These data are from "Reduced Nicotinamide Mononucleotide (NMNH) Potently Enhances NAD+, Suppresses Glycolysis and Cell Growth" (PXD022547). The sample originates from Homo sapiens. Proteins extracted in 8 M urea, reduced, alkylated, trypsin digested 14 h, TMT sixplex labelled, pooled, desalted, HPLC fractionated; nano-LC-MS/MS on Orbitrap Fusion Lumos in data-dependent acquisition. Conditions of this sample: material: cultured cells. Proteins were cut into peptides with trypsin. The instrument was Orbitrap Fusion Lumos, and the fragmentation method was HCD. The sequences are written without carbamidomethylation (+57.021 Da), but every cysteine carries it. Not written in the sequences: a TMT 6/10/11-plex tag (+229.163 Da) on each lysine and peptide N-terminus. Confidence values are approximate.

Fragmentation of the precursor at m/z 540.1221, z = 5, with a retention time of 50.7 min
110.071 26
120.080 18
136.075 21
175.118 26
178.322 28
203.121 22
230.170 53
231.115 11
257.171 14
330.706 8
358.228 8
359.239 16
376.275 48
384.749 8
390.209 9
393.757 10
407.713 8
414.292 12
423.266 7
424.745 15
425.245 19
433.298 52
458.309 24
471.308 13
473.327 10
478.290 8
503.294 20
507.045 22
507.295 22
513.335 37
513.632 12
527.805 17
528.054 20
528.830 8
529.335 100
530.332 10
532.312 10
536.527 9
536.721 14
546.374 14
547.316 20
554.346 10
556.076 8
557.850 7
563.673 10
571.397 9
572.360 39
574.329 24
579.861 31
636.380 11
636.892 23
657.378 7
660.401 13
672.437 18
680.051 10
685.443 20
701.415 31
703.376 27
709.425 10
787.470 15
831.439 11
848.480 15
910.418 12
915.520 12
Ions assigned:
| m/z | ion |
|---|---|
| 110.07 | imm. H |
| 175.12 | y1 |
| 230.17 | whole tag |
| 359.24 | y3 |
| 458.31 | y4 |
| 513.63 | y11(3+) |
| 529.34 | b5(2+) |
| 536.53 | precursor-H2O(5+) |
| 536.72 | precursor-NH3(5+) |
| 547.32 | y12(3+) |
| 571.40 | y5 |
| 579.86 | b6(2+) |
| 636.89 | y9(2+) |
| 672.44 | y6 |
| 701.42 | y10(2+) |
| 703.38 | internal-EKDT |
| 787.47 | y7 |
| 915.52 | y8 |
Ranked matches: {"LLEKDTHEKQDTLVALR": "almost certain"}
Mods: only the fixed ones; Formula: C111[13C]12H209N28[15N]3O35; Calculated mass: 2695.5841 Da; Intensity explained: 39%; Bonds covered: 11 of 16; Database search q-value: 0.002; Taxon: Homo sapiens; Measured neutral mass: 2695.574 Da